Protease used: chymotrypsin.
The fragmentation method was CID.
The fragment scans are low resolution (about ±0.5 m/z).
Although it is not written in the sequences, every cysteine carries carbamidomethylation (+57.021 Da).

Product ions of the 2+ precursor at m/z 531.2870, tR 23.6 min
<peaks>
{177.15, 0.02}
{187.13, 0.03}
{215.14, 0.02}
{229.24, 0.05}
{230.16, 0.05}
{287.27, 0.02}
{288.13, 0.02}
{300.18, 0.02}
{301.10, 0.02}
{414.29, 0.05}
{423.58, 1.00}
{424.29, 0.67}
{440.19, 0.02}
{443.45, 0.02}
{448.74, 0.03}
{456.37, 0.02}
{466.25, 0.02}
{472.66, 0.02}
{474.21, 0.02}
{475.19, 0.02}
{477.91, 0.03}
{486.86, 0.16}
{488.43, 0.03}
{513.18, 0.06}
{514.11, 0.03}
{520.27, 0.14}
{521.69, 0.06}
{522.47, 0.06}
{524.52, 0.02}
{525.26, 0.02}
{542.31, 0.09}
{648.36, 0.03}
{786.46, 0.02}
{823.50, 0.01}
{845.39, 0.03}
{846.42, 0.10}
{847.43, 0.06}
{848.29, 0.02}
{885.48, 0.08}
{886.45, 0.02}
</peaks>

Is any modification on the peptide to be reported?
The answer is yes: oxidation on M7.

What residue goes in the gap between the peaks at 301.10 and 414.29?
Gap: 113.19 | Match: leucine or isoleucine (L/I) | Residue mass: 113.08

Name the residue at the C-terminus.
It is alanine (A).

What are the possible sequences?
1. KTALQPM(+15.99)VSA [secure, 98%]

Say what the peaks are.
y2 = 177.15; b2 = 230.16; b3 = 301.10; b4 = 414.29; b9^2+ = 486.86; y5 = 520.27; b5-NH3 = 525.26; b5 = 542.31; y6 = 648.36; b7 = 786.46; b8 = 885.48; b8 isotope = 886.45